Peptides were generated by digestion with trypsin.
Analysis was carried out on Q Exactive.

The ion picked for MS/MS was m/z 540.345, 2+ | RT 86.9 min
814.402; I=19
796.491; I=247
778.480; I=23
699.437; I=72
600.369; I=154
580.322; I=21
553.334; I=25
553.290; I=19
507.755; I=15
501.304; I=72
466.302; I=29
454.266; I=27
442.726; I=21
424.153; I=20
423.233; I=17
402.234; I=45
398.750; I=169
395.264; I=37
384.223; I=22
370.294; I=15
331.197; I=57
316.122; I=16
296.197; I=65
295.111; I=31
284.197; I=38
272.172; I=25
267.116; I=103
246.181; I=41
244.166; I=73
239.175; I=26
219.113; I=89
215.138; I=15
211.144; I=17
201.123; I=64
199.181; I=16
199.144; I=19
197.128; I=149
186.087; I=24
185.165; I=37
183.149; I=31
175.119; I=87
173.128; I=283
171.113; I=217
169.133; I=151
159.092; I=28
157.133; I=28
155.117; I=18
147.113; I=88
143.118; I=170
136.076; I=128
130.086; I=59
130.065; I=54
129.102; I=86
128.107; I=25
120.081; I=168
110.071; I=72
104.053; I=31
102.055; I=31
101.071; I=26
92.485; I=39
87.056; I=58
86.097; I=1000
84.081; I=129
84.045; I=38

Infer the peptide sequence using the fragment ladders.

The precursor is at m/z 540.345, its charge is 2+, and its neutral mass is 1078.675 Da.

y series from the C-terminal end, starting value H2O + H+ (19.018):
y1 147.113: +128.095 = K
y2 244.166: +97.053 = P
y3 331.197: +87.031 = S
y4 402.234: +71.037 = A
y5 501.304: +99.070 = V
y6 600.369: +99.065 = V
y7 699.437: +99.068 = V
y8 796.491: +97.054 = P
Spacing between the final y ion and MH+: 283.19 = unidentified residues

b ladder (N-terminus first), start = proton (1.007):
b2 171.113: +170.106 = a gap that fits A + V, or G + L/I (order open)
b3 284.197: +113.084 = L/I

From these steps alone: <gap 170.106>LPVVVASPK. I and L are not distinguished.

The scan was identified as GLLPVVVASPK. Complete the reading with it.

Gap 170.106 -> GL (170.106)
Peptide mass: 1078.675 Da (calculated).

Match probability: 0.99
Fragment matches:
84.081 imm(K-NH3)
86.097 imm(L/I)
129.102 y1-H2O
130.086 y1-NH3
143.118 a2
147.113 y1
169.133 PV-CO internal
171.113 b2
183.149 LP-CO internal
197.128 PV internal
199.144 VV internal
211.144 LP internal
244.166 y2
284.197 b3
296.197 PVV internal
331.197 y3
384.223 y4-H2O
395.264 PVVV internal
398.750 y8++
402.234 y4
466.302 PVVVA internal
501.304 y5
553.334 PVVVAS internal
600.369 y6
699.437 y7
778.480 y8-H2O
796.491 y8